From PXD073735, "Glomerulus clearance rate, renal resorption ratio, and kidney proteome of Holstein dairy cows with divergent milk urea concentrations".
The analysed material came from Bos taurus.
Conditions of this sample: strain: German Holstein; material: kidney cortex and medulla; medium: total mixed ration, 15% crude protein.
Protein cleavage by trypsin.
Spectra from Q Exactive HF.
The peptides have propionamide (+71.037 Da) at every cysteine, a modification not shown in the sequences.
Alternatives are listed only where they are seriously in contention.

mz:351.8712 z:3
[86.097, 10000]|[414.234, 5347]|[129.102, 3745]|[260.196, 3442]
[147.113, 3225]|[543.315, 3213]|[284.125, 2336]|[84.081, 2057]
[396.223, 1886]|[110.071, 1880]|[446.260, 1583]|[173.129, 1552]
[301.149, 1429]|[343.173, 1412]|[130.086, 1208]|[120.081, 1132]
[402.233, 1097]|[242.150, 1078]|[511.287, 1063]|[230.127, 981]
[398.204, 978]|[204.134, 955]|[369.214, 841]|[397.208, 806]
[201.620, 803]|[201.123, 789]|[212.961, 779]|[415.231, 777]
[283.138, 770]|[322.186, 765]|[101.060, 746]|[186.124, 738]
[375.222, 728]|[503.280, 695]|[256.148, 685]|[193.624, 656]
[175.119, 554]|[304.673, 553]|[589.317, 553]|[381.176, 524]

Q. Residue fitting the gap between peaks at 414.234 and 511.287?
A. The two peaks differ by 97.053; this matches proline (P), residue mass 97.053.

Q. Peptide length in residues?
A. 10 amino acid residues.

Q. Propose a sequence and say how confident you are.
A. N[Deamidated]GKLPPADLK
Reliability: 95%

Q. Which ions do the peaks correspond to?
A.
y1 147.113
y2 260.196
y3 375.222
y4 446.260
y5 543.315
b3 301.149
b4 414.234
b5 511.287
b5 2+ 256.148
b6 2+ 304.673
y1-H2O 129.102
y1-NH3 130.086
b3-H2O 283.138
b3-NH3 284.125
b4-H2O 396.223
b4-NH3 397.208
internal GK 186.124
internal PPAD 381.176
immonium K-NH3 84.081
immonium L/I 86.097

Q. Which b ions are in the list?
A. b3, b4, b5 and b6.

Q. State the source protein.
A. Solute carrier family 22 member 1 (SLC22A1, A7MBE0), residues 304 to 313.

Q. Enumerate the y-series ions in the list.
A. y1, y2, y3, y4 and y5.